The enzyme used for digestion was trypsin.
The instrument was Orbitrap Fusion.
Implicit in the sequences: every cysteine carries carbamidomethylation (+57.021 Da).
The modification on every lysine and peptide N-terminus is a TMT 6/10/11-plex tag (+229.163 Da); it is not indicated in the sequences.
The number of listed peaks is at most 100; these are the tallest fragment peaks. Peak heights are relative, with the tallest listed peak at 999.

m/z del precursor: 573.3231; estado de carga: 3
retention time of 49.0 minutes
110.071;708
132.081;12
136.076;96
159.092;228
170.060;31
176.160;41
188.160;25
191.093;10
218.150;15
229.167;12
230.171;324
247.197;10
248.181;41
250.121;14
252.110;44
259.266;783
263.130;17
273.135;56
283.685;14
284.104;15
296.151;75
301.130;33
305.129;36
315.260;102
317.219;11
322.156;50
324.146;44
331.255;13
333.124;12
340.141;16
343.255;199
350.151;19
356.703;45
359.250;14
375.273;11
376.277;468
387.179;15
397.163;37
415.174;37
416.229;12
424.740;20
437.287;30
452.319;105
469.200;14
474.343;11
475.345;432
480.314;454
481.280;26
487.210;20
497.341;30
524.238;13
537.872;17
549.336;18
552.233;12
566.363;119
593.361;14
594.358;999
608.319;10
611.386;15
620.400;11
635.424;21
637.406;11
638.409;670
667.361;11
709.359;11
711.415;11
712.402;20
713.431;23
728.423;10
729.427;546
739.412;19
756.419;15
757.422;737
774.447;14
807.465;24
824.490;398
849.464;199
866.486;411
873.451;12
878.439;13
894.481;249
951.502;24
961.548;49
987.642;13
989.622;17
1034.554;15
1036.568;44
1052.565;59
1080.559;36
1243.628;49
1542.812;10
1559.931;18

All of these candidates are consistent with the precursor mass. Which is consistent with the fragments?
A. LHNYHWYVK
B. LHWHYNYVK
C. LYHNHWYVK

A; LHNYHWYVK. Per candidate, the matched b and y ions number 13 for A, 8 for B and 11 for C.

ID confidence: 99%
Fragment annotation:
376.277: y1+ +K
475.345: y2+ +V
638.409: y3+ +Y
824.490: y4+ +W
961.548: y5+ +H
481.280: y5++
343.255: b1+ +L
480.314: b2+ +H
594.358: b3+ +N
757.422: b4+ +Y
894.481: b5+ +H
1080.559: b6+ +W
1243.628: b7+ +Y
359.250: y1-NH3+
620.400: y3-H2O+
807.465: y4-NH3+
739.412: b4-H2O+
315.260: a1+
452.319: a2+
566.363: a3+
729.427: a4+
866.486: a5+
1052.565: a6+
252.110: HN internal
273.135: YH-CO internal
296.151: HW-CO internal
301.130: YH internal
322.156: WY-CO internal
324.146: HW internal
350.151: WY internal
415.174: HNY internal
487.210: YHW internal
552.233: HNYH internal
110.071: H immonium
136.076: Y immonium
159.092: W immonium
230.171: intact tag